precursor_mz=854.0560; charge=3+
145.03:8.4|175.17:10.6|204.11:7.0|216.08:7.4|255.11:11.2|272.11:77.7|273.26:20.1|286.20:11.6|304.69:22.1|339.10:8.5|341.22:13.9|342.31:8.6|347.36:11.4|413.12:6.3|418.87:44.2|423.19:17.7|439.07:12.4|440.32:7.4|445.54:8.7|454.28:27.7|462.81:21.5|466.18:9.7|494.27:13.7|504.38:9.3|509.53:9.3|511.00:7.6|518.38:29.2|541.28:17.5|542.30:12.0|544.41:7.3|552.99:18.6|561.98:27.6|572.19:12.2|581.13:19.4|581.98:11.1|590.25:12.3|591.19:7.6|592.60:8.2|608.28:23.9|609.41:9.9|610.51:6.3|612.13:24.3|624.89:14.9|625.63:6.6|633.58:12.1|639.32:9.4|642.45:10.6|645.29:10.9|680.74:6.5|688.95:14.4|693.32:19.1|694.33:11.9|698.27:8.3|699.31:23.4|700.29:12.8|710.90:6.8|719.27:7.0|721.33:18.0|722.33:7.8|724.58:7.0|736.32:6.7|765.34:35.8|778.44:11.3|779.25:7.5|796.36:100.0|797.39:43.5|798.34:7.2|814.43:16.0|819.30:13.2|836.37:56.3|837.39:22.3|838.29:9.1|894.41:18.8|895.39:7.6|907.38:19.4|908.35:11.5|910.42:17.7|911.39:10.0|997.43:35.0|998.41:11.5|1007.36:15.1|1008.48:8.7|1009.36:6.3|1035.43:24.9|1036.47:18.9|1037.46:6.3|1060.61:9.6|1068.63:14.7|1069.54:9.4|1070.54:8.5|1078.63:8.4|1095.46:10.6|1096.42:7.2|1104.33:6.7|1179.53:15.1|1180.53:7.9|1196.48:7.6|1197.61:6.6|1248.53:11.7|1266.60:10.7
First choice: REHANIDAQSGSQASNPSATVS[Phospho]PR (99%)
Mods: phosphorylation on S22; Chemical formula: C99H163N36O42P; Error: -0.1 ppm
Fragment ions: 796.36 is y8-H3PO4 or b23+++; 272.11 is y2; 836.37 is b7; 418.87 is b7++; 997.43 is y10-H3PO4; 518.38 is b9++ or b15+++; 454.28 is b8++; 561.98 is b10++; 1035.43 is b9; 608.28 is b5; 699.31 is y7-H3PO4; 837.39 is b7 isotope; 304.69 is b5++; 907.38 is b8; 693.32 is a6 or y6-NH3; 1036.47 is b9 isotope; 894.41 is y8; 721.33 is b6; 423.19 is b3; 910.42 is y9-H3PO4; 541.28 is y5-H3PO4; 1179.53 is b11; 624.89 is b12-H2O++; 688.95 is b13-H2O++; 341.22 is y3-H3PO4; 494.27 is b4; 819.30 is b7-NH3; 700.29 is y7-H3PO4 isotope; 439.07 is y3; 590.25 is b5-H2O or b11++; 1248.53 is b12-H2O; 286.20 is b2; 998.41 is y10-H3PO4 isotope; 908.35 is b8 isotope; 778.44 is y16-H3PO4++; 255.11 is y2-NH3; 1266.60 is b12; 642.45 is y13-H3PO4++; 1095.46 is y10; 175.17 is y1; 911.39 is y9-H3PO4 isotope; 609.41 is b5 isotope; 639.32 is y5; 698.27 is b13++; 1180.53 is b11 isotope; 722.33 is b6 isotope; 1196.48 is y12-H3PO4; 895.39 is y8 isotope; 1096.42 is y10 isotope; 710.90 is y14-H2O++; 1197.61 is y12-H3PO4 isotope

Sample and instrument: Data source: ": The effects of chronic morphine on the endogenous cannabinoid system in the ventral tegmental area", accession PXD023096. The biological material was derived from Rattus norvegicus. The sample: strain: Sprague Dawley; material: ventral tegmental area tissue; extract: RIPA lysate, SDS-PAGE in-gel trypsin digest. Data were collected on Orbitrap Fusion Lumos. Expect fragment mass errors of up to 0.5 m/z.